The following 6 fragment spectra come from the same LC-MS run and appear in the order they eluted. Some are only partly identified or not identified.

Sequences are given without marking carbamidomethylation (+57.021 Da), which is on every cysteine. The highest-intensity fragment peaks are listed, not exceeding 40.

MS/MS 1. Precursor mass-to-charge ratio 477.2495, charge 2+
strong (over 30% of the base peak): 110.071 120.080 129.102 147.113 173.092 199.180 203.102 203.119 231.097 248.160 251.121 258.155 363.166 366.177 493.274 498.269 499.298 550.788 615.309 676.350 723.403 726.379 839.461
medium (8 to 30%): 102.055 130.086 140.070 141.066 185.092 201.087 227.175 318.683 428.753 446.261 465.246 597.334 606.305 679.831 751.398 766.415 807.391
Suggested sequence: TTFLEQSK
Reliability: 0.90
Matched intensity: 20%; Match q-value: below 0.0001; Source protein: ADP-ribosylation factor-related protein 1 (ARFRP1, Q13795); Neutral mass: 952.484 Da; Order taken from the database: F3-S7
Matched peaks: {"102.055": "imm. E", "120.080": "imm. F", "129.102": "y1-H2O", "130.086": "y1-NH3", "147.113": "y1", "185.092": "b2-H2O", "203.102": "b2", "751.398": "y6", "807.391": "b7"}
Probable co-eluting peptide: ILEVHVDK/2 at m/z 476.78, with b2 227.175, y4 498.269, y5 597.334, y6 726.379, y7 839.461

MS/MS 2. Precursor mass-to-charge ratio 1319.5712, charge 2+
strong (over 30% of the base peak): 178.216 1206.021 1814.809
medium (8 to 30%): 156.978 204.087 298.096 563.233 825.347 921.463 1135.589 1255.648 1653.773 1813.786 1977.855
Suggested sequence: VQHCHYCGGSGMETINTGPFVMR
Reliability: 0.60
Neutral mass: 2637.128 Da
Matched peaks: {"298.096": "HC internal", "825.347": "b6", "921.463": "y8", "1135.589": "y10", "1206.021": "y21(2+)", "1653.773": "y16", "1813.786": "y17"}

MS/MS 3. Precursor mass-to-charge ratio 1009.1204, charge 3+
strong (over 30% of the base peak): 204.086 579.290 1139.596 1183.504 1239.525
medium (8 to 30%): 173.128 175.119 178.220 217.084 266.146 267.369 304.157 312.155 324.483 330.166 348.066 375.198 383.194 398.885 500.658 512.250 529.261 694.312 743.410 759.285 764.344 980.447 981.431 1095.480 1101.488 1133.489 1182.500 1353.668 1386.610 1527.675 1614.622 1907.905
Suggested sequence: ESLAQGPDAATTDELSSLGSDSEANGFAER
Reliability: 0.90
Matched intensity: 51%; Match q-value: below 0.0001; Source protein: TBC1 domain family member 10A (TBC1D10A, Q9BXI6); Neutral mass: 3024.339 Da; Order taken from the database: E1-S2, A4-Q5, G6-E14, L15-L18, S22-N25, G26-F27
Matched peaks: {"175.119": "y1", "217.084": "b2", "304.157": "y2", "312.155": "b3-H2O", "330.166": "b3", "375.198": "y3", "383.194": "b4-H2O", "529.261": "b5", "579.290": "y5", "980.447": "y9", "1095.480": "y10", "1182.500": "y11", "1183.504": "y11+i", "1239.525": "y12", "1386.610": "b14"}

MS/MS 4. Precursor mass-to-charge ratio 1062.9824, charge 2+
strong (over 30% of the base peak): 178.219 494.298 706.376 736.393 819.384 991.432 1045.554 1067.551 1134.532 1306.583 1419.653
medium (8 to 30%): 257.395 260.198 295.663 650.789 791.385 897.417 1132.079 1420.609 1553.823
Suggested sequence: KDEDAFLGDPDTDPDSFLK
Reliability: 0.90
Matched intensity: 50%; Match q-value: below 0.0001; Source protein: Glutathione hydrolase 7 (GGT7, Q9UJ14); Neutral mass: 2123.950 Da; Order taken from the database: K1-F6, G8-D9, P10-D13, P14-D15, S16-F17, L18-K19
Matched peaks: {"260.198": "y2", "494.298": "y4", "706.376": "y6", "819.384": "b7", "991.432": "b9", "1134.532": "y10", "1306.583": "y12", "1419.653": "y13"}

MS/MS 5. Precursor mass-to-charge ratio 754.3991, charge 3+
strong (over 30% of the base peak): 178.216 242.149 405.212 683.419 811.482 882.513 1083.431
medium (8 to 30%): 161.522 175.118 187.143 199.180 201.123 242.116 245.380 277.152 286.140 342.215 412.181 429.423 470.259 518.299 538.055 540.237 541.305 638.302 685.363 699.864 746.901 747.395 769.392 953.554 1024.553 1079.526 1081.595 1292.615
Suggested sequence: DLGLAADLPGGAEGAAAQPQAVLR
Reliability: 0.90
Matched intensity: 51%; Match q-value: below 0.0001; Source protein: Solute carrier family 38 member 10 (SLC38A10, Q9HBR0); Neutral mass: 2260.175 Da; Order taken from the database: D1-G3, L4-A5, D7-L8, P9-E13, G14-A15, P19-L23
Matched peaks: {"175.118": "y1", "201.123": "a2", "242.149": "GLA internal", "286.140": "b3", "342.215": "y6(2+)", "412.181": "PGGAE internal", "470.259": "b5", "541.305": "b6", "638.302": "b7-H2O", "683.419": "y6", "746.901": "y16(2+)", "811.482": "y7", "882.513": "y8", "953.554": "y9", "1081.595": "y11"}

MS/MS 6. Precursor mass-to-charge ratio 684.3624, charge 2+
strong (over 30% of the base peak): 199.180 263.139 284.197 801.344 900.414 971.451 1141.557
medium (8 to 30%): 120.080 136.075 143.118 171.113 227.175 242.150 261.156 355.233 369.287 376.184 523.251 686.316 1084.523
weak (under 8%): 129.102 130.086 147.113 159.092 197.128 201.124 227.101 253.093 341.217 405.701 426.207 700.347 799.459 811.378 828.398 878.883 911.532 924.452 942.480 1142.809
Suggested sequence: LIGLAVDYFDGGK
Reliability: 0.99
Matched intensity: 82%; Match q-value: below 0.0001; Source protein: Lysophospholipid acyltransferase 5 (LPCAT3, Q6P1A2); Neutral mass: 1366.710 Da; Order taken from the database: none
Matched peaks: {"120.080": "imm. F", "129.102": "y1-H2O", "130.086": "y1-NH3", "136.075": "imm. Y", "143.118": "IG-CO internal", "147.113": "y1", "171.113": "IG internal", "199.180": "a2", "227.175": "b2", "242.150": "GLA internal", "261.156": "y3", "284.197": "b3", "341.217": "GLAV internal", "355.233": "IGLA internal", "376.184": "y4", "523.251": "y5", "686.316": "y6", "801.344": "y7", "900.414": "y8", "971.451": "y9", "1084.523": "y10", "1141.557": "y11"}

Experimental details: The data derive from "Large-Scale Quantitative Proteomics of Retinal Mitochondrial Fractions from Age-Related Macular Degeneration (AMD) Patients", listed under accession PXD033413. Sample organism: Homo sapiens. Experimental condition: material: retinal pigment epithelium, organelle-enriched fraction; clinical group: early AMD (Minnesota Grading System stage 2). The protein sample was treated with trypsin for digestion. MS/MS acquired on Orbitrap Fusion Lumos.